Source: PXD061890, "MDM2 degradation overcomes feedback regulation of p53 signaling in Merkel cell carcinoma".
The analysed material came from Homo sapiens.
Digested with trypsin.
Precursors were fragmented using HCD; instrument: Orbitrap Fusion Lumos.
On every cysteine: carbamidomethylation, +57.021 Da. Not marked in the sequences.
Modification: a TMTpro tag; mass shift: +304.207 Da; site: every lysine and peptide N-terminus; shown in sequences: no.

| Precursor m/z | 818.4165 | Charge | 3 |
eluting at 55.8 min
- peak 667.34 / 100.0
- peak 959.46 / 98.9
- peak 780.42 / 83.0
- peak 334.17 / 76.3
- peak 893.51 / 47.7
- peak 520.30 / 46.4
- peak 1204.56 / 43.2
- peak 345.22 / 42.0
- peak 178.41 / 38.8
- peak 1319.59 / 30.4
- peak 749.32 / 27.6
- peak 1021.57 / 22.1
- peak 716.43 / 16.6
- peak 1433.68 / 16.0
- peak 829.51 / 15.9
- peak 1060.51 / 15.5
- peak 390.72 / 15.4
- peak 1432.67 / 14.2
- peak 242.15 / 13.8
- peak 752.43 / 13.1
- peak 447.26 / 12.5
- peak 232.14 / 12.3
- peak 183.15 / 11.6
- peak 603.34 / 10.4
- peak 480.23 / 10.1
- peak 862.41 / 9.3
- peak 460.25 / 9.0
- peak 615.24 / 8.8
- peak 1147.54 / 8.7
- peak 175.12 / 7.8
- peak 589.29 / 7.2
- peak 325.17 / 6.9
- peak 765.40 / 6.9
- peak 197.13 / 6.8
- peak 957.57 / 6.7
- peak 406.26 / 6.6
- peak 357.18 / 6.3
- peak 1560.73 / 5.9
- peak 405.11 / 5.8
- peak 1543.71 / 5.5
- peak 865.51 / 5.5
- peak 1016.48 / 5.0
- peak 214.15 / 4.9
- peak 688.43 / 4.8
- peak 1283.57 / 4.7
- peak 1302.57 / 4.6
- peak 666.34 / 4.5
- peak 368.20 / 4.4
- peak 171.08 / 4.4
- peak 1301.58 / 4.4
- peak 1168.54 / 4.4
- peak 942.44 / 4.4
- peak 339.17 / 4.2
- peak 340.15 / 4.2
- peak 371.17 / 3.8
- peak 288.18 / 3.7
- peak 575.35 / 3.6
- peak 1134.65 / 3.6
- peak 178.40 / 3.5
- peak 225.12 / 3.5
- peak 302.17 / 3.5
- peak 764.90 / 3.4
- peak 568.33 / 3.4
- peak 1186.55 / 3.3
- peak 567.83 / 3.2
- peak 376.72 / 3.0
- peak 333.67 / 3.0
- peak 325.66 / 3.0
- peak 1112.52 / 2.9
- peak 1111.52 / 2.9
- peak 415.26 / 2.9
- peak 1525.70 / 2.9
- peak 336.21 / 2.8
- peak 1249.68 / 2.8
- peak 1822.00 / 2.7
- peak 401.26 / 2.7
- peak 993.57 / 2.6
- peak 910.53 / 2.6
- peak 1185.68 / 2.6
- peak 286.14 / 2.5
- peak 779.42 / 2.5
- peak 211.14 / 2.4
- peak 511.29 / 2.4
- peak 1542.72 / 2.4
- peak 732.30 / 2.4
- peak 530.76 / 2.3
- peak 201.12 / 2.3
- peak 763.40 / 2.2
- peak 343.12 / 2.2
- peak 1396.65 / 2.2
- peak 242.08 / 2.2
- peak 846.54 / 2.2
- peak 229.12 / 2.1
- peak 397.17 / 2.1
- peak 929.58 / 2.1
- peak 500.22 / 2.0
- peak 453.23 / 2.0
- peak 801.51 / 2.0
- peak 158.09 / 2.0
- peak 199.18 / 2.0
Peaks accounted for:
175.12 → y1 +R
232.14 → y2 +G
345.22 → y3 +I
460.25 → y4 +D
589.29 → y5 +E
749.32 → y6 +C
862.41 → y7 +I
959.46 → y8 +P
480.23 → y8^2+
1060.51 → y9 +T
530.76 → y9^2+
1147.54 → y10 +S
1204.56 → y11 +G
1319.59 → y12 +D
1432.67 → y13 +L
1560.73 → y14 +Q
406.26 → b1 +T
520.30 → b2 +N
667.34 → b3 +M(ox)
780.42 → b4 +L
893.51 → b5 +L
1021.57 → b6 +Q
1134.65 → b7 +L
1249.68 → b8 +D
158.09 → y1-NH3
732.30 → y6-NH3
942.44 → y8-NH3
1186.55 → y11-H2O
1301.58 → y12-H2O
1542.72 → y14-H2O
1543.71 → y14-NH3
603.34 → b3-CH4SO
716.43 → b4-CH4SO
763.40 → b4-NH3
829.51 → b5-CH4SO
957.57 → b6-CH4SO
1185.68 → b8-CH4SO
752.43 → a4
865.51 → a5
993.57 → a6
183.15 → internal-PI-CO
201.12 → internal-LD-CO
211.14 → internal-PI
214.15 → internal-LQ-CO
229.12 → internal-LD
242.15 → internal-LQ
286.14 → internal-LDG
357.18 → internal-QLD
371.17 → internal-PIC
405.11 → internal-CED
500.22 → internal-PICE
615.24 → internal-PICED
1302.57 → y12-H2O 13C
1433.68 → y13 13C
Ranked matches:
* TNM(ox)LLQLDGSTPICEDIGR, 99%
Chemical formula: C96[13C]7H174N26[15N]2O36S2
Share of listed intensity explained: 75%
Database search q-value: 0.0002
Source protein: Mitochondrial-processing peptidase subunit beta (PMPCB, O75439)
Position in protein: 406-424
Taxon: Homo sapiens
Observed mass: 2452.228 Da